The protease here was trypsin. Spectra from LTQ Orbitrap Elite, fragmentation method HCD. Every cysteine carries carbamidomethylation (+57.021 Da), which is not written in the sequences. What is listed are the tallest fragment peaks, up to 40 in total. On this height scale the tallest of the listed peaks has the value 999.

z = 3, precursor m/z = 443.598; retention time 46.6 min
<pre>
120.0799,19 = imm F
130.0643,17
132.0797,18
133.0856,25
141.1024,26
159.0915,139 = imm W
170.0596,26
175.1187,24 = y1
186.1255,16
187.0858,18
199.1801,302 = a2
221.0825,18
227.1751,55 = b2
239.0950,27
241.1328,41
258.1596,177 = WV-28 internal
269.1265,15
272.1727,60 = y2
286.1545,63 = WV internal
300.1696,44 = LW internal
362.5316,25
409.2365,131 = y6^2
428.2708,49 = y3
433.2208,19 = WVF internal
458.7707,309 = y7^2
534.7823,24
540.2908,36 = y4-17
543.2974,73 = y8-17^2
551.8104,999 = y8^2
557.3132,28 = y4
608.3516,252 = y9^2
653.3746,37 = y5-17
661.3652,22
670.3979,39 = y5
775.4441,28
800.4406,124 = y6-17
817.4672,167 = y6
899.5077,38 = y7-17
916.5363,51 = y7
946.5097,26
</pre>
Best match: LLWVFIERPR (prob. 0.99)
Chemical formula: C65H101N17O13; Calculated monoisotopic mass: 1327.7765 Da; Share of listed intensity explained: 90%; Bonds covered: 9 of 9; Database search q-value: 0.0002; Measured neutral mass: 1327.772 Da